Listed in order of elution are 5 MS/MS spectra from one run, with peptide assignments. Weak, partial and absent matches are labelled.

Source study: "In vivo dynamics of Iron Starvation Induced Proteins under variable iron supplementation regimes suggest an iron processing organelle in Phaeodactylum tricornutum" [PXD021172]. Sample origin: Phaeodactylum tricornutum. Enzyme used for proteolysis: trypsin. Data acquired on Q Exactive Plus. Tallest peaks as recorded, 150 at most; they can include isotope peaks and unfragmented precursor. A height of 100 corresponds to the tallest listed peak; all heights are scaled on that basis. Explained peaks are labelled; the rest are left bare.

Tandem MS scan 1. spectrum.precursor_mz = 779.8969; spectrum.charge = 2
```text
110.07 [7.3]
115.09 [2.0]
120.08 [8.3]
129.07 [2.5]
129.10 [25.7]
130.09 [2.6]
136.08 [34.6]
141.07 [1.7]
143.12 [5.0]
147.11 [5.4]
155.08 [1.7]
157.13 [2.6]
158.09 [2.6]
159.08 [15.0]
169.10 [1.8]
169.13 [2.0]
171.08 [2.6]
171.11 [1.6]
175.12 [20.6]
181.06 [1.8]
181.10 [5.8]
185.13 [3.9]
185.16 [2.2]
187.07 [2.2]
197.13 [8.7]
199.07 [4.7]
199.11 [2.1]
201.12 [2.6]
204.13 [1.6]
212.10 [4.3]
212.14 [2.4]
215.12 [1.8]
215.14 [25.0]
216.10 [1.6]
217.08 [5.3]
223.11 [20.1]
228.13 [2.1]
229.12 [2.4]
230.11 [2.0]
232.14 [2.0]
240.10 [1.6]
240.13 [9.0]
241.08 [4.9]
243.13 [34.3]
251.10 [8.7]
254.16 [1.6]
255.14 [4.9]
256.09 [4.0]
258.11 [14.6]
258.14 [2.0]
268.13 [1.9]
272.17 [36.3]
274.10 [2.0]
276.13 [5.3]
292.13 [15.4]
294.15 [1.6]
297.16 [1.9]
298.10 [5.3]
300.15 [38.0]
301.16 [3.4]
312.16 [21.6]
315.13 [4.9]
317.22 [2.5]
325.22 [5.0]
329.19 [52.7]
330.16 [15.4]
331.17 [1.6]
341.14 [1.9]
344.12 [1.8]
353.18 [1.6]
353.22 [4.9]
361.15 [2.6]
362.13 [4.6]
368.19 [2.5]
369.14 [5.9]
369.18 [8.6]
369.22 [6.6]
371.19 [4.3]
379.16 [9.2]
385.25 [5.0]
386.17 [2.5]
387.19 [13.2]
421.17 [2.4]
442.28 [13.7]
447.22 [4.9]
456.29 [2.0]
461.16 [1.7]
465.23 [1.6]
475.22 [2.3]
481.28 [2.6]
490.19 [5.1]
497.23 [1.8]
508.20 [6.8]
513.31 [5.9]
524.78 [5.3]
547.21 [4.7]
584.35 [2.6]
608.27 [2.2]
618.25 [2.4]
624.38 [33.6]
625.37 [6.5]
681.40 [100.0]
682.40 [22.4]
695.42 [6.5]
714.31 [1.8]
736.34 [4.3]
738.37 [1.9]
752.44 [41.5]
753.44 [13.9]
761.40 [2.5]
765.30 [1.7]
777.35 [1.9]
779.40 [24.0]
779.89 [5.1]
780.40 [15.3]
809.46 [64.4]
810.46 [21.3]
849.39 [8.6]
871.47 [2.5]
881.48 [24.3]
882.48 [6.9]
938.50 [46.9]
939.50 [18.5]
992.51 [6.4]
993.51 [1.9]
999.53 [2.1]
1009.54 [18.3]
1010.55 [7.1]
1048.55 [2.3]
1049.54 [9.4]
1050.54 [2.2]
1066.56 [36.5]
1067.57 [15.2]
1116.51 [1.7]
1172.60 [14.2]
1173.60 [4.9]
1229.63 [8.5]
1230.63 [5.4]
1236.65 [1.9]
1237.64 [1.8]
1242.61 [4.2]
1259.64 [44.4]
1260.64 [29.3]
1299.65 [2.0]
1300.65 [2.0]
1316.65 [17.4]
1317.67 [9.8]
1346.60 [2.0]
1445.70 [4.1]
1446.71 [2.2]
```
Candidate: no peptide assigned

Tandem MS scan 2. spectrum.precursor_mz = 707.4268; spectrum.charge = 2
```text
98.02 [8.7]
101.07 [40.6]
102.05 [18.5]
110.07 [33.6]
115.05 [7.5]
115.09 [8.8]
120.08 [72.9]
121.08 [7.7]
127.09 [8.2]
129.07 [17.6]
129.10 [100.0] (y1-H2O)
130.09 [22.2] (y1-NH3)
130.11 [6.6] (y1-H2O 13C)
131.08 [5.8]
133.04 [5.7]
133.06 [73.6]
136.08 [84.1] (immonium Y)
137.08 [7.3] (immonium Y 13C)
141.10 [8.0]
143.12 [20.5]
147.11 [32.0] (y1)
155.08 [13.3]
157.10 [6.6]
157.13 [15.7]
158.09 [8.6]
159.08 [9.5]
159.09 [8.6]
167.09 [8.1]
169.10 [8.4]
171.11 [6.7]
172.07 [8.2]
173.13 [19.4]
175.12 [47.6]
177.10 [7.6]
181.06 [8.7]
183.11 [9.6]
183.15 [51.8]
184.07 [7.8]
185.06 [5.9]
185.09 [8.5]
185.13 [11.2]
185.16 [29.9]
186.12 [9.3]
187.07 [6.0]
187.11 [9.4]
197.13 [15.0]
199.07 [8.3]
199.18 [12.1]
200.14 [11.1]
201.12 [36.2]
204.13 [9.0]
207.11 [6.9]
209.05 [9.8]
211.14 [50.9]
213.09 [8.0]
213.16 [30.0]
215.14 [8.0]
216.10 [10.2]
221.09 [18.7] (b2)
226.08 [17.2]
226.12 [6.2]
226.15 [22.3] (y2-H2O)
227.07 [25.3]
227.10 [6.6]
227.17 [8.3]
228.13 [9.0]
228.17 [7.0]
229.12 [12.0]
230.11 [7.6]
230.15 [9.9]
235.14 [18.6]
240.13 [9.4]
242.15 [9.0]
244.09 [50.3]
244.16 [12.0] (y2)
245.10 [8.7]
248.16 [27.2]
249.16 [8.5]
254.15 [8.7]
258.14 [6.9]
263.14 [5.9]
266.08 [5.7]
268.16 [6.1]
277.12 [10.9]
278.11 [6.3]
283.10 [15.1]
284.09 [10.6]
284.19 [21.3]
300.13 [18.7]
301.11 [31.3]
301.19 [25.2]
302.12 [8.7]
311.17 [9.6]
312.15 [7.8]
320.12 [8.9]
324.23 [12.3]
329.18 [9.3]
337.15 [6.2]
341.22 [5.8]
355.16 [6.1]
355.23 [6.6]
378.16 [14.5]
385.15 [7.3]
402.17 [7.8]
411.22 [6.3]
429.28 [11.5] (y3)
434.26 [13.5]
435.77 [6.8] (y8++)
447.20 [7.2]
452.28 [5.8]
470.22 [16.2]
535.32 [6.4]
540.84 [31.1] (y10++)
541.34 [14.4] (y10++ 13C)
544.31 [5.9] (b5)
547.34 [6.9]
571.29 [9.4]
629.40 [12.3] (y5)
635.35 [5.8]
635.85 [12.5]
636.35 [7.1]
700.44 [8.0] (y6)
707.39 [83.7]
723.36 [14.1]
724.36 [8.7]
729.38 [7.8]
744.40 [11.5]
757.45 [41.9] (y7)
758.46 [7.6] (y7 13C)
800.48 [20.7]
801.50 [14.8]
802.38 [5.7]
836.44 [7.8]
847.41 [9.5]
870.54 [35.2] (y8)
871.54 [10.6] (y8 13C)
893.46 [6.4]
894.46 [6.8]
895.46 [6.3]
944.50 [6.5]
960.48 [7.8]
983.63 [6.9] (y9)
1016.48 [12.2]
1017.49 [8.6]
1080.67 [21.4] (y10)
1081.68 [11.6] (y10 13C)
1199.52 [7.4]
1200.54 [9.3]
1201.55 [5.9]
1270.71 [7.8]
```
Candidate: YGIPLLGATVK(+57.02)PK
Confidence: 75%

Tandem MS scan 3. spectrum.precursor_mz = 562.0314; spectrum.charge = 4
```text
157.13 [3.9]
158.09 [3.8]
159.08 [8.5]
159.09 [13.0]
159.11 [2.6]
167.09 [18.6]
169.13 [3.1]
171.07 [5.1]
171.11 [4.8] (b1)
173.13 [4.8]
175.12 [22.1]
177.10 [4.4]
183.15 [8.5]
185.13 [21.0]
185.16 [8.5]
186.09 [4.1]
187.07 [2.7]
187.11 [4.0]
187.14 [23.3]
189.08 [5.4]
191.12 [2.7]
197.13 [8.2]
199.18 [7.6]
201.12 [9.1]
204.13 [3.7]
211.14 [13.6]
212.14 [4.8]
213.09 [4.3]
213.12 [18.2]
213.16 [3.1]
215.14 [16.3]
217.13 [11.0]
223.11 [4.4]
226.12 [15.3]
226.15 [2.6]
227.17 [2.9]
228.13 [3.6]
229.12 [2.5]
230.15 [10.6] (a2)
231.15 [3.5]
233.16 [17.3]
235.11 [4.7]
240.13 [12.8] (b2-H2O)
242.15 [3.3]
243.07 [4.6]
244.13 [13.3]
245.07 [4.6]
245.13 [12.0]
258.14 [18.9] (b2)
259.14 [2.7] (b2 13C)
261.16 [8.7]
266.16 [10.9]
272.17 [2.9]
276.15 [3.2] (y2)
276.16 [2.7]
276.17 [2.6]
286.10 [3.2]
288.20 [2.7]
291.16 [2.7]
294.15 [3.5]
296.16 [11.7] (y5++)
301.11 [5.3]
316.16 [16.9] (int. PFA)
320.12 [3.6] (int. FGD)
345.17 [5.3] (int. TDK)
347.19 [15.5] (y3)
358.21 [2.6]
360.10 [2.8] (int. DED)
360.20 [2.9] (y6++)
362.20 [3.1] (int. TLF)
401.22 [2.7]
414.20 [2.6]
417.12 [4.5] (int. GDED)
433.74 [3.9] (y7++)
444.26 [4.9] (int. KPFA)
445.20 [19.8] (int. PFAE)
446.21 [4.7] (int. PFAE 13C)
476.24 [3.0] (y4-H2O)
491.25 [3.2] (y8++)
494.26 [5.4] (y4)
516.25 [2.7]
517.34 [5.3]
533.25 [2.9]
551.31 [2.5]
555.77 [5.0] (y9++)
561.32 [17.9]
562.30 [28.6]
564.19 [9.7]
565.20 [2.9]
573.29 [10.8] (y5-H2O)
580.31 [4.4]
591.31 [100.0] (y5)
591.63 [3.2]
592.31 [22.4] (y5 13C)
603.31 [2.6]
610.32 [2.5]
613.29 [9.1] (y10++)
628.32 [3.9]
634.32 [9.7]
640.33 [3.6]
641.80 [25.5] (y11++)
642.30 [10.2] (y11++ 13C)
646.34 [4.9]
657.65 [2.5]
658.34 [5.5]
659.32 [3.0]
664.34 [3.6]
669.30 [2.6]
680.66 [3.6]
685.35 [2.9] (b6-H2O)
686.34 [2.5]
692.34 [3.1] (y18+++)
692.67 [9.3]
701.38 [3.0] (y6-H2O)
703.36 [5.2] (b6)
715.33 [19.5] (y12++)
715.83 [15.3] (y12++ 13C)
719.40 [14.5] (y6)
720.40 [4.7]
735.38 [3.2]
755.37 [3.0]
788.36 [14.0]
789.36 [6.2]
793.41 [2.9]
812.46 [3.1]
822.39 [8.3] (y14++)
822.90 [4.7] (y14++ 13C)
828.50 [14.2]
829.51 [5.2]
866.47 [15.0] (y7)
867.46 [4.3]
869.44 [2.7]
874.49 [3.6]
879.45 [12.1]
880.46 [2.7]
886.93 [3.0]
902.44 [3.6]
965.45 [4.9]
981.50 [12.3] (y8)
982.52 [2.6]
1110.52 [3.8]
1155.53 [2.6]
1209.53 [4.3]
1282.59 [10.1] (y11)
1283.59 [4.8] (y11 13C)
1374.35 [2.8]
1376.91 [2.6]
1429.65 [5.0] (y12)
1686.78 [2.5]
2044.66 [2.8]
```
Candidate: (+57.02)-LSTDKTLFGDEDFKPFAEK
Confidence: 60%
Runners-up: LSTD(+57.02)KTLFGDEDFKPFAEK (prob. 20%); LSTDK(+57.02)TLFGDEDFKPFAEK (prob. 5%)
Protein: Plant heme peroxidase family profile domain-containing protein (PHATRDRAFT_47395, B7G386)

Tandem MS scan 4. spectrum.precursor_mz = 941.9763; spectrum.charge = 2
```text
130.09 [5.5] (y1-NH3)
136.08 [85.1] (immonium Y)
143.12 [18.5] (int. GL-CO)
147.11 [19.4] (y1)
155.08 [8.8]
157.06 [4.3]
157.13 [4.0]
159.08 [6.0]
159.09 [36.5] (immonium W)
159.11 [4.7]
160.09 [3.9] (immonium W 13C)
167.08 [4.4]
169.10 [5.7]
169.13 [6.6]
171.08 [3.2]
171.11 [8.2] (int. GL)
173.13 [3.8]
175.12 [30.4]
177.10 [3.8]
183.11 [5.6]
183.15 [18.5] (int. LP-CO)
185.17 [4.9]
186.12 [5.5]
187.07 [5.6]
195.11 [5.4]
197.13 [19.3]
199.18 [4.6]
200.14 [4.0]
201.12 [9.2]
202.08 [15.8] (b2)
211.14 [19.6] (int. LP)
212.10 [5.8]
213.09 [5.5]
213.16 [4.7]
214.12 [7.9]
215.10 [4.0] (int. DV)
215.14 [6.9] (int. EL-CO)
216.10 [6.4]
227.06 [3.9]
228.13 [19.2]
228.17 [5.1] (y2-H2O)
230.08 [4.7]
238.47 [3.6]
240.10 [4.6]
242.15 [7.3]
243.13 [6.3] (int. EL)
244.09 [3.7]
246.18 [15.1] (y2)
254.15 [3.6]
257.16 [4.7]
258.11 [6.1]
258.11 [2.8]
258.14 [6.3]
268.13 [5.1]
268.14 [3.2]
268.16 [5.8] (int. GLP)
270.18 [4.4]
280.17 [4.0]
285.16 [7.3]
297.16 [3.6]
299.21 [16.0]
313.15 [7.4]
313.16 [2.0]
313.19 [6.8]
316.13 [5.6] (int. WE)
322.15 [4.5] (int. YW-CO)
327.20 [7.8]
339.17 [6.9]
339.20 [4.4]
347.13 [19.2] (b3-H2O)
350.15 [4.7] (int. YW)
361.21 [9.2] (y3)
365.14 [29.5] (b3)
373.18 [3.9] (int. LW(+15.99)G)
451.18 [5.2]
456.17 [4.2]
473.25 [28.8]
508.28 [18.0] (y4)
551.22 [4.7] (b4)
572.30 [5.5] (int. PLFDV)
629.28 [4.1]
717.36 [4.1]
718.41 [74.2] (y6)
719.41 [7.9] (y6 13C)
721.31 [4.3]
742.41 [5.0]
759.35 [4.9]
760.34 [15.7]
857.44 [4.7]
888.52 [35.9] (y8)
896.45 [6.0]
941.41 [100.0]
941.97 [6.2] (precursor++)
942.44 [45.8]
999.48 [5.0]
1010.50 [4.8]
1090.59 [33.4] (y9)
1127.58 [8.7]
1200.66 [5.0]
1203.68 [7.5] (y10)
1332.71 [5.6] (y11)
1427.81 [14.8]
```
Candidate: NSYWELW(+15.99)GLPLFDVK
Confidence: 90%
Formula: C92H127N19O24
Mass error: +4.2 ppm
Explained intensity: 48%
Protein: Multifunctional fusion protein (rbcS, A0T0E2)

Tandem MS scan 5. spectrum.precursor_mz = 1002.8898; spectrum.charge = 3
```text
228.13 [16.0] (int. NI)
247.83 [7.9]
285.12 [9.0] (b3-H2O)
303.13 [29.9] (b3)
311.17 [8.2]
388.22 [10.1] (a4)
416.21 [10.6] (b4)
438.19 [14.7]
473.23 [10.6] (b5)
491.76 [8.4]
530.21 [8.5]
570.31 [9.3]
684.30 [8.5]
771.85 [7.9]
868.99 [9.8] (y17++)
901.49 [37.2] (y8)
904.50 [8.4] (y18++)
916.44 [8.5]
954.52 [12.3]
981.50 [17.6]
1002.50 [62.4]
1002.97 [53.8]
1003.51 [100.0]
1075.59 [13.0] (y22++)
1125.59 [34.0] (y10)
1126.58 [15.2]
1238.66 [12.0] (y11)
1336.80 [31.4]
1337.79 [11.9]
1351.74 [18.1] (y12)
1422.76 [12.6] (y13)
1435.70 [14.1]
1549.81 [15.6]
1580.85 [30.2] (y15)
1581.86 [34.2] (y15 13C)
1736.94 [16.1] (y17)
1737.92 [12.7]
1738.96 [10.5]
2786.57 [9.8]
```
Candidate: STNIGISLASGVVAGVASAIISHPAD(+57.02)TLLSK
Confidence: 35%